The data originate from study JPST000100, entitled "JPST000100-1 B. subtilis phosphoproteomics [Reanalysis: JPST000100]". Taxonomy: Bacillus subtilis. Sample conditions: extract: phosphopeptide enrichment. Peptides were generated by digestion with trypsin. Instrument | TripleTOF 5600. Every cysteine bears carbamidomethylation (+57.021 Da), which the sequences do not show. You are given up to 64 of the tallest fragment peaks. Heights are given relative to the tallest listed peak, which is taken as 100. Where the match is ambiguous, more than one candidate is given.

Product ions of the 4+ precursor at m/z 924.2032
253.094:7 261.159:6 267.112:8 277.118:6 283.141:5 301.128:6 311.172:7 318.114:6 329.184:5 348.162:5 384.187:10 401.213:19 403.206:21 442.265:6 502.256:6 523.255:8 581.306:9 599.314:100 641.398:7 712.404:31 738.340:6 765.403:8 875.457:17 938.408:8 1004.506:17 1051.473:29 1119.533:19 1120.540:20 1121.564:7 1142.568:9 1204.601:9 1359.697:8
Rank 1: GSALKALEGDAEWEAKIFELMDAVDEYIPTPER
Estimated confidence: high, 90%
Molecular formula: C165H253N39O55S
Calculated monoisotopic mass: 3692.7920 Da
Error: -2.2 ppm
Explained intensity: 69%
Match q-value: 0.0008
From protein: Elongation factor Tu (tuf, P33166)
Position in protein: 174-206
Protein's organism: Bacillus subtilis
Observed mass: 3692.784 Da
Order taken from the database: G1-L4, K5-L7, E8-E12, W13-V24, P31-R33
Interpreted peaks:
261.16 int. IF
277.12 int. FE
311.17 b4-H2O
318.11 int. MDA
329.18 b4
384.19 y3-NH3
401.21 y3
442.27 int. KALE
502.26 y4
581.31 y5-H2O
599.31 y5
641.40 b7
712.40 y6
875.46 y7
1004.51 y8
1119.53 y9
1120.54 y9 isotope
1142.57 b12